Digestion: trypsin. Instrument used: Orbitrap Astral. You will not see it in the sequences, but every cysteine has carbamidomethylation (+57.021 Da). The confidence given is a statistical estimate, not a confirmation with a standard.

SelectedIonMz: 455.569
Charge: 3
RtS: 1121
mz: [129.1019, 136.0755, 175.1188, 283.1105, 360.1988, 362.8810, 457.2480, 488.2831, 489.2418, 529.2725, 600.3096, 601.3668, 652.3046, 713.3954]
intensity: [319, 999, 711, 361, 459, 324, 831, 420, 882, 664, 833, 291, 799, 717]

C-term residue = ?
Arginine (R)

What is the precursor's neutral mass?
1363.685 Da, the result of (m/z minus 1.00728) times 3.

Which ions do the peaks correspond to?
y1 (175.1188), y3 (360.1988), y4 (489.2418), y5 (652.3046), b5 (529.2725), b6 (600.3096), b7 (713.3954), Y immonium (136.0755)

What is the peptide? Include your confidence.
RSAVDALYEANR (99%)